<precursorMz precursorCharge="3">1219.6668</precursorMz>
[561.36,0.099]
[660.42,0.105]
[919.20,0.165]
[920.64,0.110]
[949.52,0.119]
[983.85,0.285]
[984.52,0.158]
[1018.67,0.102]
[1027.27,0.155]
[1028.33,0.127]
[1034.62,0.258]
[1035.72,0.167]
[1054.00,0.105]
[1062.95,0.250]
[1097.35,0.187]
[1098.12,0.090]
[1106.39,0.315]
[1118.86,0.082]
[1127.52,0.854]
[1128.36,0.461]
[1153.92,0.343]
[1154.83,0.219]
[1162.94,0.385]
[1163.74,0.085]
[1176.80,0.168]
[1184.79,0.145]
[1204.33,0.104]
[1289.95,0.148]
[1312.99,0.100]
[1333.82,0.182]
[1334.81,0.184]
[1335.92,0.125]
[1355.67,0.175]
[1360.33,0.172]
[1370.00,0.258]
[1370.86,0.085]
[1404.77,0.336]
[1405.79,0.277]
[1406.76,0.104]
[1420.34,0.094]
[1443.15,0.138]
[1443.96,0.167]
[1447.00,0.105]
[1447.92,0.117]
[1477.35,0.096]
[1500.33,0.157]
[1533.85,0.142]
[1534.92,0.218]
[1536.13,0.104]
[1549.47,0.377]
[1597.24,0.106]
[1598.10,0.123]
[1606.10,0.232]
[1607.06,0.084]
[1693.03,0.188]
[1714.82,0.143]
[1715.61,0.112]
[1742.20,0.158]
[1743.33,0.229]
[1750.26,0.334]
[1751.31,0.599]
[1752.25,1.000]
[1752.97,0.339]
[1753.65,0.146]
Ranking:
1. [+304.2071]-C[+57.0215]LQNENLIDK[+304.2071]ESASLLWNFIVLLC[+57.0215]R [0.99]
Chemical formula: C151[13C]14H268N38[15N]4O46S2; Calculated monoisotopic mass: 3655.9715 Da; Mass error: +1.9 ppm; Protein: Protein transport protein Sec16A (SEC16A, O15027); Position in protein: 1522-1546; Organism: Homo sapiens; Order not fixed by the main ion series: C1-E5, N6-L7, L16-W17, L22-C24
Peaks accounted for:
m/z 561.36: y4
m/z 660.42: y5
m/z 920.64: y7
m/z 1034.62: y8
m/z 1333.82: y10
m/z 1447.00: y11
m/z 1533.85: y12
m/z 1127.52: y16 2+
m/z 1184.79: y17 2+
m/z 949.52: b5
m/z 1176.80: b7
m/z 1404.77: b9
m/z 919.20: b10 2+
m/z 983.85: b11 2+
m/z 1027.27: b12 2+
m/z 1062.95: b13 2+
m/z 1106.39: b14 2+
m/z 1162.94: b15 2+
m/z 1443.15: b19 2+
m/z 1742.20: b24 2+
m/z 1097.35: b14-H2O 2+
m/z 1153.92: b15-H2O 2+
m/z 1360.33: b18-H2O 2+
m/z 1035.72: y8 13C
m/z 1334.81: y10 13C
m/z 1405.79: b9 13C
m/z 1447.92: y11 13C

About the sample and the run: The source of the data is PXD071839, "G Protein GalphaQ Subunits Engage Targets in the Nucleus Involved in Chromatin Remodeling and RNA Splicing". This one is from Homo sapiens. Biotin labeling (500 µM, 1 h), streptavidin pulldown, on-bead trypsin digestion, TMT10plex labeling, high-pH reversed-phase fractionation into 8 fractions; nano-LC C18 on Orbitrap Fusion with multinotch SPS-MS3; Proteome Discoverer 2.4. Experimental condition: strain: HEK293A; material: cells; extract: streptavidin pulldown of biotinylated proteins; multiplexed conditions: Galphaq(Q209L)-TurboID, Galphaq(wild type)-TurboID, TurboID-CaaX control. The protease here was trypsin. Instrument and fragmentation method: Orbitrap Fusion, CID. Fragment tolerance: 0.5 m/z.